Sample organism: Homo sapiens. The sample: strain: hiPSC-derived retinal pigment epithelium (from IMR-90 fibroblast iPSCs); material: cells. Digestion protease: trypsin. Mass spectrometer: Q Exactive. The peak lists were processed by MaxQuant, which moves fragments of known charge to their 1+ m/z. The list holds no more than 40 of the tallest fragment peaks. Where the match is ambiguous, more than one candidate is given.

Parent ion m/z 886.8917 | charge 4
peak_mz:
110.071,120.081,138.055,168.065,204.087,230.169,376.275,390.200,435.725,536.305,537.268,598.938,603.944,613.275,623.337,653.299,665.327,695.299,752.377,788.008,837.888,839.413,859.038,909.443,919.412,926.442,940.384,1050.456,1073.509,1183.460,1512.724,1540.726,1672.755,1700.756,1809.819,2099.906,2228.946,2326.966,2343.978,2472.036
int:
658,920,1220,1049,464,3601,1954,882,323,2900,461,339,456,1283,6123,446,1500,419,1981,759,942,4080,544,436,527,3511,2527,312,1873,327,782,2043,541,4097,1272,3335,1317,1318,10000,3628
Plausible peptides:
1. [+229.1629]-C[+57.0215]FQC[+57.0215]DENK[+229.1629]C[+57.0215]HFDEDQFSSESC[+57.0215]K[+229.1629] (very strong, 99%)
Modified residues: a TMT 6/10/11-plex tag on the N-terminus, carbamidomethylation on C1, carbamidomethylation on C4, a TMT 6/10/11-plex tag on K8, carbamidomethylation on C9, carbamidomethylation on C21 and a TMT 6/10/11-plex tag on K22; Mass error: -0.9 ppm; Bonds covered: 18 of 21; Protein: Integrin beta-8 (ITGB8, P26012); Residues: 491-512; Protein's organism: Homo sapiens; Stretches of unproven order: C4-D5, E6-N7, F11-D12
Labelled peaks: 376.28 = y(1) | 536.31 = y(2) | 623.34 = y(3) | 752.38 = y(4) | 839.41 = y(5) | 926.44 = y(6) | 1073.51 = y(7) | 390.20 = b(1) | 537.27 = b(2) | 665.33 = b(3) | 940.38 = b(5) | 1183.46 = b(7) | 1540.73 = b(8) | 1700.76 = b(9) | 919.41 = b(10)²⁺ | 613.28 = b(10)³⁺ | 2099.91 = b(12) | 1050.46 = b(12)²⁺ | 2228.95 = b(13) | 2343.98 = b(14) | 2472.04 = b(15) | 2326.97 = b(14)-NH3 | 1512.72 = a(8) | 1672.76 = a(9) | 110.07 = imm. H | 120.08 = imm. F | 230.17 = cleaved tag